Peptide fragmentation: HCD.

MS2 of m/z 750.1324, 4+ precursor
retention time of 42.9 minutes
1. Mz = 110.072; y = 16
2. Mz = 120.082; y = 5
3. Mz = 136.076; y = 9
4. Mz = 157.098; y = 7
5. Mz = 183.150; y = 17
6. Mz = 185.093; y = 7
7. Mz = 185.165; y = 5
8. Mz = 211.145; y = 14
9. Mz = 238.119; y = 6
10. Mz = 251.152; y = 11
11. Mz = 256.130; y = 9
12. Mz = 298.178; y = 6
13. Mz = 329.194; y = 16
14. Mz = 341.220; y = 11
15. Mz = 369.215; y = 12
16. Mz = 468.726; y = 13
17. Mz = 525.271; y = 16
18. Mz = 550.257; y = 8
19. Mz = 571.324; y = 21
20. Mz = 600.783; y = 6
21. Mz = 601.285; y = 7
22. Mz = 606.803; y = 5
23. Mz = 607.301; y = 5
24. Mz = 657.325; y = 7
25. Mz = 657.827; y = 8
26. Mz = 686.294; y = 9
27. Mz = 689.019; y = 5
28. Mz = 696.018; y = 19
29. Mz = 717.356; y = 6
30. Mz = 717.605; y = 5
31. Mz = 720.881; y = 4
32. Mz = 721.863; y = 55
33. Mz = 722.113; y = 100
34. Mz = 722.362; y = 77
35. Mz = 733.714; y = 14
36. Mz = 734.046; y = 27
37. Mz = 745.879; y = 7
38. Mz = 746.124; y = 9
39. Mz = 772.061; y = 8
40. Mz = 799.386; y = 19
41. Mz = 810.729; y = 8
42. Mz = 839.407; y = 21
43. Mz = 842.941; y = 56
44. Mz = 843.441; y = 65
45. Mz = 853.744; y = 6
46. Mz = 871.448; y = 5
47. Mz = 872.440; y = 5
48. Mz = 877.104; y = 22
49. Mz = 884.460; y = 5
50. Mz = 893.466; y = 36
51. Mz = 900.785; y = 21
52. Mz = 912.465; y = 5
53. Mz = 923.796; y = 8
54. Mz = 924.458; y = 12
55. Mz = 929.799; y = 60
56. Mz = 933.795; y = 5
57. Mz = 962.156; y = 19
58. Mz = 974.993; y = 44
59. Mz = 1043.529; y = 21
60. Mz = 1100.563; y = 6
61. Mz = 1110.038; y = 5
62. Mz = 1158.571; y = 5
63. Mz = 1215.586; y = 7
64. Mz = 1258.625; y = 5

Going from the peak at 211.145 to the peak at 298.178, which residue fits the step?
A gap of 87.033 fits serine (S), residue mass 87.032.

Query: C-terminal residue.
It is glycine (G).

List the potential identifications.
LPSALSDDIHYTPFSSPERARMVTLHG, 0.99

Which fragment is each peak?
720.88,y13++
842.94,y15++
893.47,y16++
974.99,y17++
1043.53,y18++
696.02,y18+++
733.71,y19+++
772.06,y20+++
1258.63,y22++
839.41,y22+++
877.10,y23+++
900.79,y24+++
929.80,y25+++
962.16,y26+++
721.86,y26++++
211.15,b2
298.18,b3
369.22,b4
799.39,b8
912.47,b9
525.27,b10++
606.80,b11++
657.33,b12++
884.46,y16-H2O++
183.15,a2
341.22,a4
745.88,precursor-NH3++++
157.10,int(PS-CO)
185.09,int(PS)
238.12,int(PSA-H2O)
251.15,int(IH)
256.13,int(PSA)
110.07,imm(H)
120.08,imm(F)
136.08,imm(Y)
607.30,b11++ iso1
657.83,b12++ iso1
722.11,y26++++ iso1
722.36,y26++++ iso2
734.05,y19+++ iso1
746.12,precursor-NH3++++ iso1
843.44,y15++ iso1